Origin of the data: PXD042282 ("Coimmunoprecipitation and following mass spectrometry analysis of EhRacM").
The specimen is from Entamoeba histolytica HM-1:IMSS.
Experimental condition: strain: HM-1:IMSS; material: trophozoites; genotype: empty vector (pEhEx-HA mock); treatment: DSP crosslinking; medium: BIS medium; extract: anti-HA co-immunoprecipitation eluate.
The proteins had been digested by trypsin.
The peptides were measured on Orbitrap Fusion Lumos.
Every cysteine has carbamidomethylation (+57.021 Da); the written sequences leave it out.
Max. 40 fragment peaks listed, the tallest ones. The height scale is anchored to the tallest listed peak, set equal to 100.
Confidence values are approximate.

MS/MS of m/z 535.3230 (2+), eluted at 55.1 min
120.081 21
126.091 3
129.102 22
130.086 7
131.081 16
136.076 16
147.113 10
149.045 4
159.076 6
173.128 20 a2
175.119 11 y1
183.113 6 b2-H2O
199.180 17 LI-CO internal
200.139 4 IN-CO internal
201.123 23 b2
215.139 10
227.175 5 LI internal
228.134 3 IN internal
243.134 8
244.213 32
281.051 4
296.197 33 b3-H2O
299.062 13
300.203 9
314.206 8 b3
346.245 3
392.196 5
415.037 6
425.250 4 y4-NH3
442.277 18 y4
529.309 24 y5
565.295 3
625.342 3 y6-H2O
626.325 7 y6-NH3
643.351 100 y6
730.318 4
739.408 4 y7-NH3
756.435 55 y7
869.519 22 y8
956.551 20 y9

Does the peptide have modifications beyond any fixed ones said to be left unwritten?
No reportable modification.

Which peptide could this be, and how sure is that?
LSLINSPAVR, very high, 99%

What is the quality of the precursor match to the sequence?
The theoretical value, m/z 535.3218, yields a relative error of +2.2 ppm.

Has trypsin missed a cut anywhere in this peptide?
None.

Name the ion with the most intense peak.
The peak at m/z 643.351 is assigned to y6, which represents the last 6 residues (NSPAVR), charge 1+.